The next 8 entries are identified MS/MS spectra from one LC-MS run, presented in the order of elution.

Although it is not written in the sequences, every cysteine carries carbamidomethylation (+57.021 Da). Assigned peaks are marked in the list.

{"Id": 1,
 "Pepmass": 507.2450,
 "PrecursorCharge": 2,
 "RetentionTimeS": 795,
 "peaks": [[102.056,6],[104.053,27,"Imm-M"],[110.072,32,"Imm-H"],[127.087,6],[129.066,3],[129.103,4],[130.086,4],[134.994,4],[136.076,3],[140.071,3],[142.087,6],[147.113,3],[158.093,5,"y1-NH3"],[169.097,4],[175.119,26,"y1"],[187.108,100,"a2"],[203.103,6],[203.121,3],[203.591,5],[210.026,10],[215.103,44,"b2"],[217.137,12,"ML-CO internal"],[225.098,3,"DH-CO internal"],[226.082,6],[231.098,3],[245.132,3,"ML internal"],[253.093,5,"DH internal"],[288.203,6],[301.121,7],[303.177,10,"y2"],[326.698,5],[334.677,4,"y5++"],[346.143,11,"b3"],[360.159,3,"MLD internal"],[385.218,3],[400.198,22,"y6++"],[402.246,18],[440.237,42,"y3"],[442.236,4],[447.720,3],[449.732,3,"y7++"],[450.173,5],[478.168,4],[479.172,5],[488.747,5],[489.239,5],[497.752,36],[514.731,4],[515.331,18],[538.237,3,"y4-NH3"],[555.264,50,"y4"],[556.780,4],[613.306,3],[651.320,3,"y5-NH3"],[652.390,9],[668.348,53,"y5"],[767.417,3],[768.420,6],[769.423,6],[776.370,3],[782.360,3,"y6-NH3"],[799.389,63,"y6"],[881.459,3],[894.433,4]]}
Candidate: DVMLDHQR (confidence 99%)
Molecular formula: C41H68N14O14S

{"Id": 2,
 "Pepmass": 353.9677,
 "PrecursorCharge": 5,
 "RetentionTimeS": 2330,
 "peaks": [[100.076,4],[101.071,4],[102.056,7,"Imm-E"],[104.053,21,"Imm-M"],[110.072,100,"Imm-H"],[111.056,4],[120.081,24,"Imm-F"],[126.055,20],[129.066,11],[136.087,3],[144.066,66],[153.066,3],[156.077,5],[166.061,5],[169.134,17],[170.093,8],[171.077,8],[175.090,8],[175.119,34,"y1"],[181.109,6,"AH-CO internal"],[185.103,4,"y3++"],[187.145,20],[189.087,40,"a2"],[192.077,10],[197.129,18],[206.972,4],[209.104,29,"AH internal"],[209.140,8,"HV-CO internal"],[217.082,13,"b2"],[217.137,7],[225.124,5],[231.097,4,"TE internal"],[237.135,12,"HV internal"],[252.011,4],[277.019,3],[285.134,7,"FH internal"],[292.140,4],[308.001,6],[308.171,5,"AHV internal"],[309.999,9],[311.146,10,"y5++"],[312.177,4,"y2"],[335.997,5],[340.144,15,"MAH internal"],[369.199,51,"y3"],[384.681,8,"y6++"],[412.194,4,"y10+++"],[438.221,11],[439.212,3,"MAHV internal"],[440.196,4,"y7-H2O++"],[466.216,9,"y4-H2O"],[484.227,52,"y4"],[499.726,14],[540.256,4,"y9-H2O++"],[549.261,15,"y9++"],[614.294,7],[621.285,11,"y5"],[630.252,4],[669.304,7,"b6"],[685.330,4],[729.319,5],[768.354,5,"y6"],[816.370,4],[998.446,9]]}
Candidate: DTIMAHVTEFHN(deam)GHR (confidence 99%)
Molecular formula: C75H112N24O24S

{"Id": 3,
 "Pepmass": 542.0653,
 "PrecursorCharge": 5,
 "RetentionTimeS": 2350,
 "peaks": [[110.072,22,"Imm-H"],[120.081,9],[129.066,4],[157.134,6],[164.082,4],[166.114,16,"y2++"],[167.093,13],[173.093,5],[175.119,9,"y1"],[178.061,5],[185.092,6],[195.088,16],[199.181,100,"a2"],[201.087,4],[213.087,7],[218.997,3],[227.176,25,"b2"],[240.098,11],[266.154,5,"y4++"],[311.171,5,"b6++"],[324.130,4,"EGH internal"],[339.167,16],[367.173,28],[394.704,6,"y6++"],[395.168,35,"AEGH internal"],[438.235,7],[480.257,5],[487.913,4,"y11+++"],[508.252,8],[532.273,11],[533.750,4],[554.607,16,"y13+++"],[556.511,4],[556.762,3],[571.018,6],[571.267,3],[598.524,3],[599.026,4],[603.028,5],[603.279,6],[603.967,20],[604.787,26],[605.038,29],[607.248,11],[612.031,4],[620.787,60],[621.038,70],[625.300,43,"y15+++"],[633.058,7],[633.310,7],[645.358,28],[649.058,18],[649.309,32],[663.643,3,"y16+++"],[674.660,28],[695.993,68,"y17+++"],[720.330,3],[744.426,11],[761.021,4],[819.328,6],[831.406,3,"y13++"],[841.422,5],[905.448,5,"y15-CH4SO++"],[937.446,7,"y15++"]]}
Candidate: LLAEGHPDPDAELQRM(ox)EQEAERR (confidence 90%)
Molecular formula: C111H180N36O41S

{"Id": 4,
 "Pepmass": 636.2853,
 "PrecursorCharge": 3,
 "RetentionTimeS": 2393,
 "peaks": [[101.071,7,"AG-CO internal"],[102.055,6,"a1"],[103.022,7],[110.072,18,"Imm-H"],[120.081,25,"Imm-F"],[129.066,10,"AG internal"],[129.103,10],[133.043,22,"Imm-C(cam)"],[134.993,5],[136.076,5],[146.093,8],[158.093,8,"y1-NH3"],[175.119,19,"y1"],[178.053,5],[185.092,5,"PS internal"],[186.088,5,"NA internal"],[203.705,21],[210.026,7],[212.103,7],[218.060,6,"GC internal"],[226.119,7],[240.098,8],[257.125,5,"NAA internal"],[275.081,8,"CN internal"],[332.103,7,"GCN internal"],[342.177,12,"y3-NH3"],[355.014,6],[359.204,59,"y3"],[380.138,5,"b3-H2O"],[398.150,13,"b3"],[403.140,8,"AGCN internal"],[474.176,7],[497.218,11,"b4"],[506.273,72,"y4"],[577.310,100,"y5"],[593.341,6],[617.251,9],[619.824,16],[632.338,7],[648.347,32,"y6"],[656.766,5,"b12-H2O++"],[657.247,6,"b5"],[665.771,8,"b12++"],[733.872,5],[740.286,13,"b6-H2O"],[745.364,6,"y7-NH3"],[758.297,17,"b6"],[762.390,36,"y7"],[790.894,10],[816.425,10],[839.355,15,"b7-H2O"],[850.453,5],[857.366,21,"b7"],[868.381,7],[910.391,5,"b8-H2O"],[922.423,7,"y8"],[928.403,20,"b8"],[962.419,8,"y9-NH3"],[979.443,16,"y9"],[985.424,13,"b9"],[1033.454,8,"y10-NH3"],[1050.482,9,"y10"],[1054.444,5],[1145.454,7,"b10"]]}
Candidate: EMHVCTVAGCNAAFPSR (confidence 99%)
Molecular formula: C78H123N25O25S3

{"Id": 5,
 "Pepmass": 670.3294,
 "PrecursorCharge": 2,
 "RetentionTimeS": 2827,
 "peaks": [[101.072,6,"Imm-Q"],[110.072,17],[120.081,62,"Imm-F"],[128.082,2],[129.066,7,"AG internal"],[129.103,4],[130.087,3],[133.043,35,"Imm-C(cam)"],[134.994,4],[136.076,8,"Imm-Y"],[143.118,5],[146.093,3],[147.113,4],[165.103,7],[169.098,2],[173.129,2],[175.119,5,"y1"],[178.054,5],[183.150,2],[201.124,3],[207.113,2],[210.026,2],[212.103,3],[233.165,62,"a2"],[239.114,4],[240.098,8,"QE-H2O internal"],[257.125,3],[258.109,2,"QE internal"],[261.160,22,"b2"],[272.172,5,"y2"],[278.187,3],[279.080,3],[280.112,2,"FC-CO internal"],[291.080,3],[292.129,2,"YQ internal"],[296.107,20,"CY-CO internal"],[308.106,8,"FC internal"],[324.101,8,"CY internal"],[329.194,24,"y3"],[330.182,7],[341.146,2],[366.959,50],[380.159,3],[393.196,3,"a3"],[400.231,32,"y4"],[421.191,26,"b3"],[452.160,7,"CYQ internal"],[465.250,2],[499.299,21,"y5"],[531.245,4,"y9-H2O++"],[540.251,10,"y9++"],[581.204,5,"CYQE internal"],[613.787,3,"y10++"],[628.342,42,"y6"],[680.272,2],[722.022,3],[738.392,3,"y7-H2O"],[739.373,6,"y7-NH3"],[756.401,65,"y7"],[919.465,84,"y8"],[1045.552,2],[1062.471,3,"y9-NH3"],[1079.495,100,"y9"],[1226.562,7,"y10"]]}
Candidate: LFCYQEVAGPR (confidence 99%)
Molecular formula: C60H90N16O17S

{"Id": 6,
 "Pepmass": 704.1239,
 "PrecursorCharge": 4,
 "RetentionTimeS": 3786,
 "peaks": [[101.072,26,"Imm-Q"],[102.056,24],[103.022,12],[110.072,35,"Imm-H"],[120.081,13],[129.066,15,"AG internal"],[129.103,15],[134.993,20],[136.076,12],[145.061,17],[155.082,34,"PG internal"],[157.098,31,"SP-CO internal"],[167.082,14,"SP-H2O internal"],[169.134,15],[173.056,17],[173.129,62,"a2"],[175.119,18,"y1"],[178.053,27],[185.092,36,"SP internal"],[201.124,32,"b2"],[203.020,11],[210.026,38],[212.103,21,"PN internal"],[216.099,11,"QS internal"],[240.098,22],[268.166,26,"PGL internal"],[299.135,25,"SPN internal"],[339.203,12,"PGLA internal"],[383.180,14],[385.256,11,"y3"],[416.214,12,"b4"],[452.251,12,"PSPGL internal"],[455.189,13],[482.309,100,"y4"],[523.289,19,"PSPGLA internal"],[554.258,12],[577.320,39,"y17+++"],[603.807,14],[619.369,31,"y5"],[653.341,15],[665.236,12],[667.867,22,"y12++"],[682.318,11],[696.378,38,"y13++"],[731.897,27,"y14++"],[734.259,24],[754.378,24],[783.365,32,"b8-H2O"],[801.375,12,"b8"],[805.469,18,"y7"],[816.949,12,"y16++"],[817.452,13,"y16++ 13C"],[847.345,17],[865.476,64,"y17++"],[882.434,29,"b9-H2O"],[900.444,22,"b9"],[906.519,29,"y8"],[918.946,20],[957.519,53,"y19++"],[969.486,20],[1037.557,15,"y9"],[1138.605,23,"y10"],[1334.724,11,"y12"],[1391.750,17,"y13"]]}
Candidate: TVQSPNSSVPSPGLAGPVTMTSVHPPIR (confidence 99%)
Molecular formula: C122H201N35O39S

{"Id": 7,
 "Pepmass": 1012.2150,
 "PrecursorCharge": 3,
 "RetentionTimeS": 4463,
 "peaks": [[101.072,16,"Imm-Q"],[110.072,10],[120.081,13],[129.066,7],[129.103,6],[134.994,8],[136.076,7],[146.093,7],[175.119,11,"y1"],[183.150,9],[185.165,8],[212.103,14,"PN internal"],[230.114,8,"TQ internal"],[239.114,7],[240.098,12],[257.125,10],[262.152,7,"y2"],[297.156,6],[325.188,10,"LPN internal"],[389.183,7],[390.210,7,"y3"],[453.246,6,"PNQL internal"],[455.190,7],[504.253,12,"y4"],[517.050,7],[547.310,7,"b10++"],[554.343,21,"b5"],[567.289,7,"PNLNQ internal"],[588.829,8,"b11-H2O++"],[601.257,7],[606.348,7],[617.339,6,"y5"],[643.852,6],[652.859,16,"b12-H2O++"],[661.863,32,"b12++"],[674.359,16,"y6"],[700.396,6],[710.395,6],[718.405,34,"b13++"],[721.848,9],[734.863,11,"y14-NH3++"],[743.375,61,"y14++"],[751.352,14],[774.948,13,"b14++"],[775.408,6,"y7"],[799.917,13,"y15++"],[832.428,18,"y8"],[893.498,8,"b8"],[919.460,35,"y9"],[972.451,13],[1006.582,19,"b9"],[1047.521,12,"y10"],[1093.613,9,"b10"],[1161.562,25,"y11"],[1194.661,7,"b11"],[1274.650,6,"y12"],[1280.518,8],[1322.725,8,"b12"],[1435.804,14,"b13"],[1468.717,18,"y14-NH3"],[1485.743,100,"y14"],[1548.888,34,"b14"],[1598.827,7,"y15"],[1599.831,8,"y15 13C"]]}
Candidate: GLNLRPNQLSTQILPNLNQSGTGLNQSR selected as M+1 (confidence 90%)
Molecular formula: C127H217N43O43

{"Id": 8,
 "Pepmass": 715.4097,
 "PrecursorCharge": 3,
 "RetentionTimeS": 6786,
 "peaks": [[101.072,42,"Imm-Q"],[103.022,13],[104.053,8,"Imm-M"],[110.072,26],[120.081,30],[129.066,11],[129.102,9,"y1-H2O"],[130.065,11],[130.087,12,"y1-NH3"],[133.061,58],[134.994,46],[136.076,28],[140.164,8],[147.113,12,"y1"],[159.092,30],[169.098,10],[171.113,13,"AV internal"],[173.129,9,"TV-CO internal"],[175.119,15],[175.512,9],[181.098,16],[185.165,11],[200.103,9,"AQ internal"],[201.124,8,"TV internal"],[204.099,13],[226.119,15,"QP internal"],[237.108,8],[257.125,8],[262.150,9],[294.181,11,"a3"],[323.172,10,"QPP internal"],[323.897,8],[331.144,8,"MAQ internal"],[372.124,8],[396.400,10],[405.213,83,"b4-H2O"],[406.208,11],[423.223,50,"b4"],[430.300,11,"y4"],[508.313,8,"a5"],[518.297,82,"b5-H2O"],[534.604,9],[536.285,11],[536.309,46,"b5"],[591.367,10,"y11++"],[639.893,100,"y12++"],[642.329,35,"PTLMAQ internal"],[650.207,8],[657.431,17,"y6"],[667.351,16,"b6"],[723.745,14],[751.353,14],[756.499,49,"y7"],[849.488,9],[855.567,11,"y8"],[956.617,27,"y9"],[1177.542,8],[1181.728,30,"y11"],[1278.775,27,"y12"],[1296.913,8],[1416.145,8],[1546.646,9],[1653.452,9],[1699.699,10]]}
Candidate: (pyro)-QLPTLMAQPPQTVVQVLAVK (confidence 99%)
Molecular formula: C98H166N24O27S

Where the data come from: Organism(s): Homo sapiens. Experimental condition: strain: U2OS; material: cells; method: Q Exactive HF. The digest was prepared with trypsin. Fragmentation | HCD.